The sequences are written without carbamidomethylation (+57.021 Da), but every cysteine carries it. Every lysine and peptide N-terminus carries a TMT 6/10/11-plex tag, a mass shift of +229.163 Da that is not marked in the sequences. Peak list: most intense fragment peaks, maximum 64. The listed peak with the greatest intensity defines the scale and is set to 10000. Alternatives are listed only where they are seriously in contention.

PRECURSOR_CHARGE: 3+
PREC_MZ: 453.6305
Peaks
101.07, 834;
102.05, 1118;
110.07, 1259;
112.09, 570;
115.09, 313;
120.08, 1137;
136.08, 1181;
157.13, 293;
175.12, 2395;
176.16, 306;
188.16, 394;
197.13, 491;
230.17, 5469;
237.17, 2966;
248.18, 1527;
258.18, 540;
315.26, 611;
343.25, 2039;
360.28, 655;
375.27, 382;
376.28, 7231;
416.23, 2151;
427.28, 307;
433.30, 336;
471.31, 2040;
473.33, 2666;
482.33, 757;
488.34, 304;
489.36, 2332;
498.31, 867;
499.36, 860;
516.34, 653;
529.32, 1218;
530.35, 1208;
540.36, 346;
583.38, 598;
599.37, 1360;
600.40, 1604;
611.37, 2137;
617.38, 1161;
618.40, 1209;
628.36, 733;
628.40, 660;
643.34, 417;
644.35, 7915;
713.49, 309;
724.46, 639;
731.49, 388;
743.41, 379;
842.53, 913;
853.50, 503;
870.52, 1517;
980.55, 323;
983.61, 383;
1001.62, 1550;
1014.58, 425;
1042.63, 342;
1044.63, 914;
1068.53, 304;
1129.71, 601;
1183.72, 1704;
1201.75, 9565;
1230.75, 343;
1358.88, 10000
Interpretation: IREIELK (70%); or LREIELK (25%)
I/L variants: identical fragment masses.
Observed mass: 1357.870 Da
What each peak is for the leading candidate: imm. E = 102.05, imm. R-NH3 = 112.09, cleaved tag = 230.17, a1 = 315.26, b1 = 343.25, y1 = 376.28, b2-NH3 = 482.33, y2 = 489.36, b2 = 499.36, a3 = 600.40, b3-NH3 = 611.37, y3 = 618.40, b3 = 628.40, b4-NH3 = 724.46, y4 = 731.49, a5 = 842.53, b5-NH3 = 853.50, b5 = 870.52, b6 = 983.61, p = 1358.88

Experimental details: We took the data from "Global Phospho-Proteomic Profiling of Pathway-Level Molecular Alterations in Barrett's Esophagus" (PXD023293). Organism(s): Homo sapiens. Protease used: trypsin. For these measurements the instrument was Q Exactive HF-X. Where isotope peaks gave a fragment's charge, it was converted to its singly charged m/z.